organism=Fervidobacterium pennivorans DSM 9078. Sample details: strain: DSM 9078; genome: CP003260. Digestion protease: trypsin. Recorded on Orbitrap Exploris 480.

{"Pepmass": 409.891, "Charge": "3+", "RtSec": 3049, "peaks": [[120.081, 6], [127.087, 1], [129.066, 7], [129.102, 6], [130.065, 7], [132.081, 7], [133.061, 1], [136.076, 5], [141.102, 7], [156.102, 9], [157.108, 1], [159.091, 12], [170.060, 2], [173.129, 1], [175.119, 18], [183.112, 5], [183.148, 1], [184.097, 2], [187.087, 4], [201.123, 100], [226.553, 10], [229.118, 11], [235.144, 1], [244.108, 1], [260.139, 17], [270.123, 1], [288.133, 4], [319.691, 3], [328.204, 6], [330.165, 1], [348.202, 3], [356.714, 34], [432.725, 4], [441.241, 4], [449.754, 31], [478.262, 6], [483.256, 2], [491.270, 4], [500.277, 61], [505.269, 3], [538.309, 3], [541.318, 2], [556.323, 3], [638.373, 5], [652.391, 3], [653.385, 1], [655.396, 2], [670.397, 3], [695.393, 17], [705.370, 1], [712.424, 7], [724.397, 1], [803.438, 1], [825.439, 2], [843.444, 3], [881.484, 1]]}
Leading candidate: DITWGPNLRR (confidence 99%)
Modifications: none
Molecular formula: C54H86N18O15
Calculated monoisotopic mass: 1226.6520 Da
Matched intensity: 74%
Bond coverage: 5 of 9
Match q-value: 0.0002
Species: Fervidobacterium pennivorans
Observed mass: 1226.651 Da
Residues whose order the peaks leave open: D1-I2, P6-R9
Interpreted peaks:
175.12  y1
655.40  y5
328.20  y5^2
712.42  y6
356.71  y6^2
449.75  y7^2
500.28  y8^2
229.12  b2
330.17  b3
157.11  y1-18
541.32  y4-17
638.37  y5-17
319.69  y5-17^2
695.39  y6-17
348.20  y6-17^2
441.24  y7-17^2
491.27  y8-18^2
201.12  a2
244.11  WG internal
260.14  TW-28 internal
270.12  TW-18 internal
288.13  TW internal
159.09  immonium W